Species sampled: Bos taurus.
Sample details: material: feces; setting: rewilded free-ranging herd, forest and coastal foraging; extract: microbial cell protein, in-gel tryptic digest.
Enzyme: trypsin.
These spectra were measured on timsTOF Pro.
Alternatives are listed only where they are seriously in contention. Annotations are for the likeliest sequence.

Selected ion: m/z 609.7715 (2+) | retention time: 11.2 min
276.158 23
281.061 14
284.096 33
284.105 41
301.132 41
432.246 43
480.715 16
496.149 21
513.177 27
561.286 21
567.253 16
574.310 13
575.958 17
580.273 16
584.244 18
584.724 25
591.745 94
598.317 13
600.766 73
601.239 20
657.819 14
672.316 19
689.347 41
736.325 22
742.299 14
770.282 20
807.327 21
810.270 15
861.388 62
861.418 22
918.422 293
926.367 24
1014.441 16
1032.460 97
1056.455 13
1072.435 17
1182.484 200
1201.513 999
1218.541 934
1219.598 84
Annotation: 276.158: y2, 284.105: b2-NH3, 301.132: b2, 432.246: y4, 513.177: b5-NH3, 561.286: y5, 600.766: precursor-H2O(2+), 672.316: y6-NH3, 689.347: y6, 770.282: b7-NH3, 861.388: y8, 918.422: y9, 926.367: b9-NH3, 1014.441: y10-H2O, 1032.460: y10, 1072.435: b10, 1218.541: precursor
Candidate: WNGGDQEGVEK
Estimated confidence: almost certain, 99%
Theoretical neutral mass: 1217.5313 Da
Explained intensity: 51%
Cleavages seen: 8 of 10
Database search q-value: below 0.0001
Source protein: Unconventional myosin-Ia (MYO1A, P10568)
Species: Bos taurus
Order not fixed by the main ion series: G4-D5, G8-V9